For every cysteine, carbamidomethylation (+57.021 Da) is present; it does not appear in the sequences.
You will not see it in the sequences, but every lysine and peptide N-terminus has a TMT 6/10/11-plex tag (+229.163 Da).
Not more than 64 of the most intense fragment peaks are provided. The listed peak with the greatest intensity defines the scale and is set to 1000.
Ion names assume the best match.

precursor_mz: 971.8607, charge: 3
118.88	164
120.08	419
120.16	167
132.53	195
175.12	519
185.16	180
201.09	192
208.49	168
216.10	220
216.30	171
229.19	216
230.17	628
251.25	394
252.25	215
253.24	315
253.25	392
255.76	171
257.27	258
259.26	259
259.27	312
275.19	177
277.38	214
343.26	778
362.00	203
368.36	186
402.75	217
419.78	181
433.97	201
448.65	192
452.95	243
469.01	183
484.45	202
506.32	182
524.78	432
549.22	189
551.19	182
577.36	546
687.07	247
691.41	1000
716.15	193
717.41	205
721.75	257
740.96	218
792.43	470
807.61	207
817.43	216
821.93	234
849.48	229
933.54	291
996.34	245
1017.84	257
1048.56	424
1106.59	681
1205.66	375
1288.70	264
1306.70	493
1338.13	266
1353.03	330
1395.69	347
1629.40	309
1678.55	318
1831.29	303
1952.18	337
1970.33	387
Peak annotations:
- y(1) +R, 175.12
- y(7), 792.43
- y(10) +NTV, 1106.59
- y(11) +V, 1205.66
- y(12) +T, 1306.70
- b(1) +L, 343.26
- b(3) +PH, 577.36
- b(4) +N, 691.41
- b(5)^2 +L, 402.75
- b(6) +E, 933.54
- b(7) +D, 1048.56
- b(7)^2, 524.78
- b(10) +FAE, 1395.69
- y(12)-H2O, 1288.70
- F immonium, 120.08
- tag ion, 230.17
Best hit: LPHNLEDFAEVITVNTVGSFNVIR (firm)
Elemental formula: C129[13C]4H210N33[15N]O39; Calculated mass: 2912.5599 Da; Precursor error: +0.1 ppm; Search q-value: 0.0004; Order not fixed by the main ion series: P2-H3, F8-E10, V11-I12, N15-V17, G18-I23

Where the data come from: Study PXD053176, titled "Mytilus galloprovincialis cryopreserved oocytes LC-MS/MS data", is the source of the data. The sample was prepared from Mytilus galloprovincialis. Enzyme: trypsin. Source instrument: LTQ Orbitrap Elite.